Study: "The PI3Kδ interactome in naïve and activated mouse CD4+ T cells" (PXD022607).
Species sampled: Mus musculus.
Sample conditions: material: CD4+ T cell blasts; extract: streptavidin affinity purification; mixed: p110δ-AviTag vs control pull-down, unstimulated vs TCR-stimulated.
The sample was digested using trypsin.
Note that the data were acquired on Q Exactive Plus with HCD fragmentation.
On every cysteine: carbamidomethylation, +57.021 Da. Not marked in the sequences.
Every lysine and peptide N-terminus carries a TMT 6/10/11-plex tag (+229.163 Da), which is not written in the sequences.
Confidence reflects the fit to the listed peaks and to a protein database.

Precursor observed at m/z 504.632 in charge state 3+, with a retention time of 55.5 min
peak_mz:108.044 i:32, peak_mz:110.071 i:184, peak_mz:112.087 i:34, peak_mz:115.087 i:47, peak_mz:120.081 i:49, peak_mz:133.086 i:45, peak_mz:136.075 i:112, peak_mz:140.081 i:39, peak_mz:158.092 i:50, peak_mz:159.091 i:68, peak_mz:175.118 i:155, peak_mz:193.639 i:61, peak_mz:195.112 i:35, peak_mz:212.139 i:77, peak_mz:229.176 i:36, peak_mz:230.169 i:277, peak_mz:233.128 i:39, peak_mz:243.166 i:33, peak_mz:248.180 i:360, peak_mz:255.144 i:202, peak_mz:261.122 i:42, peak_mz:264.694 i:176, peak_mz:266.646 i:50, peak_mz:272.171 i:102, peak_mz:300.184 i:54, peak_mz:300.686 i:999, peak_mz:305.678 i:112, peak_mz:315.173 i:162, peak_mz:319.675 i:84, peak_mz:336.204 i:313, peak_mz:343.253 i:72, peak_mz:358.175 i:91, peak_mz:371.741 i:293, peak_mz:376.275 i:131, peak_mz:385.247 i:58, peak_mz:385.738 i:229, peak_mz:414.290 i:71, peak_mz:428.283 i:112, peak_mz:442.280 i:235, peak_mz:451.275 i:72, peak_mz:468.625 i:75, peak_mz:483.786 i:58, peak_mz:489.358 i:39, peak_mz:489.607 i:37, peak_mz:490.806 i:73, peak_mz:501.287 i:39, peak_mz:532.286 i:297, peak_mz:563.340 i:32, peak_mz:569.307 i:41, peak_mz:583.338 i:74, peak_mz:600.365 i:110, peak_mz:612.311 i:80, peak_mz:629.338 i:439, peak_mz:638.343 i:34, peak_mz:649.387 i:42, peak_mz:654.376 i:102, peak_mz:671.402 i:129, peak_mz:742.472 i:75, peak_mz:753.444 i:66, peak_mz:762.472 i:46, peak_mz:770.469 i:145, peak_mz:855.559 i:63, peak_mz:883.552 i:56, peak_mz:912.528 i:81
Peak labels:
175.118 y1 +R
272.171 y2 +P
193.639 b1++ +R
770.469 b4 +RLN(+0.98)
385.738 b4++
883.552 b5 +I
442.280 b5++
563.340 b7++ +LE
158.092 y1-NH3
255.144 y2-NH3
753.444 b4-NH3
742.472 a4
855.559 a5
Shortlist:
1) RRLN(+0.98)ILEDPR	very likely, 85%
2) R(+0.98)RLNILEDPR	long shot, 5%
Too few site-determining ions to place the modification firmly.
Modifications: deamidation on N4; Formula: C62[13C]4H115N20[15N]O19; Monoisotopic mass: 1510.8783 Da; Backbone bonds with an ion: 6 of 9; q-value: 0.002; Protein: Zinc finger protein neuro-d4 (Dpf1, Q9QX66); Organism: Mus musculus